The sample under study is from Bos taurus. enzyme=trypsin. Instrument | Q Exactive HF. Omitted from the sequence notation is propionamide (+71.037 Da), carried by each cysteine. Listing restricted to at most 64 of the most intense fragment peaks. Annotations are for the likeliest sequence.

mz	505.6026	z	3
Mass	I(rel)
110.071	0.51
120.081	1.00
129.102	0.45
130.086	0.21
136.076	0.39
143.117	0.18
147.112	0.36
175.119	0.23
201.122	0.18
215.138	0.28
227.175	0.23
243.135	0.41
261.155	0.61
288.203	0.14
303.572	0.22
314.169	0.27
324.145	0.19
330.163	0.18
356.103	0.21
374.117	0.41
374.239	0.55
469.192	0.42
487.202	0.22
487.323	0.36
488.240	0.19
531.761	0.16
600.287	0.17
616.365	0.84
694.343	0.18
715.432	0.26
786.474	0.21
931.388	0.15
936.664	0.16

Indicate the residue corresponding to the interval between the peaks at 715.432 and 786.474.
Observed difference: 71.042. Matching residue: alanine (A). Residue mass: 71.037.

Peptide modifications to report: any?
No reportable modification.

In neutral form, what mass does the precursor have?
(m/z − 1.00728) × 3 = 1513.786 Da.

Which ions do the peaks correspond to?
147.112 y1 +K; 261.155 y2 +N; 374.239 y3 +I; 487.323 y4 +I; 616.365 y5 +E; 715.432 y6 +V; 786.474 y7 +A; 374.117 b3 +EDE; 487.202 b4 +I; 600.287 b5 +L; 129.102 y1-H2O; 130.086 y1-NH3; 356.103 b3-H2O; 469.192 b4-H2O; 215.138 internal EI-CO; 227.175 internal IL; 243.135 internal EI; 314.169 internal LEA

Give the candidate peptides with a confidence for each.
* EDEILEAVEIINK 0.99

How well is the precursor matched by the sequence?
Calc. m/z 505.6031, error -1.0 ppm.

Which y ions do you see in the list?
y1, y2, y3, y4, y5, y6 and y7.

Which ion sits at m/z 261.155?
m/z: 261.155 | Ion: y2 | Description: the last 2 residues (NK), charge 1+